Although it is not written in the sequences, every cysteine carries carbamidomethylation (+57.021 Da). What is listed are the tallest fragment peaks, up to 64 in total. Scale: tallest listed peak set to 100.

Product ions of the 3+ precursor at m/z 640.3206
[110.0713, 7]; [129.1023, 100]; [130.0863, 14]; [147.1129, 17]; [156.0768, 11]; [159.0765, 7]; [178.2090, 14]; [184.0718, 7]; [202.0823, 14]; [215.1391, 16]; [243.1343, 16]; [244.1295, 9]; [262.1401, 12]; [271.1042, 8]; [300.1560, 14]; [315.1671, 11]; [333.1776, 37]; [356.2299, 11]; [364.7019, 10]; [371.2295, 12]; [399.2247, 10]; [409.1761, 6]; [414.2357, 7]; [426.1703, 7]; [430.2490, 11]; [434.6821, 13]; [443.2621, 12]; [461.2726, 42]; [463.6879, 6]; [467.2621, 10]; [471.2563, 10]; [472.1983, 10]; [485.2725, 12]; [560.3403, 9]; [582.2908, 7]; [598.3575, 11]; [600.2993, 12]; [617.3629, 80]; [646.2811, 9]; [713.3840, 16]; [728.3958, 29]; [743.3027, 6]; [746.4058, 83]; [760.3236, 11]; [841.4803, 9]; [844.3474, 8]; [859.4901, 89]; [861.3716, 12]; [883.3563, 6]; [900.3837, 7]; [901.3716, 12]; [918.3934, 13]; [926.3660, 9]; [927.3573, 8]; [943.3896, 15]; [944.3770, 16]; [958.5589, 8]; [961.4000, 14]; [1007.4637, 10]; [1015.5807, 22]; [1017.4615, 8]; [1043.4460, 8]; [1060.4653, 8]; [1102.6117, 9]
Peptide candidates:
* (+42.01)-GTSDKNN(+0.98)GSGVLEGVKADK [toss-up]
* (+42.01)-GTSDKN(+0.98)NGSGVLEGVKADK [long shot]
Species: Borreliella burgdorferi
Ions assigned (first sequence): y1-H2O (129.1023), y1-NH3 (130.0863), y1 (147.1129), int(GSG-H2O) (184.0718), int(GSG) (202.0823), int(LE-CO) (215.1391), int(LE) (243.1343), y2-H2O (244.1295), y2 (262.1401), int(LEG) (300.1560), y3-H2O (315.1671), y3 (333.1776), int(GVKA) (356.2299), y7-H2O++ (364.7019), int(GVLE) (399.2247), int(EGVK) (414.2357), y8++ (430.2490), y4-H2O (443.2621), y4 (461.2726), y5 (560.3403), y6 (617.3629), y7-H2O (728.3958), y7 (746.4058), y8-H2O (841.4803), y8 (859.4901), y9 (958.5589), y10 (1015.5807), b11 (1060.4653), y11 (1102.6117)

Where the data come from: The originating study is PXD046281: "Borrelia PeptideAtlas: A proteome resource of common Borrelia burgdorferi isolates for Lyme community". In terms of species, the sample is from Borreliella burgdorferi. Sample details: run type: fraction series; strain: B31-5A4; extract: total proteome, high pH reversed-phase fractionation; fraction: fraction 9.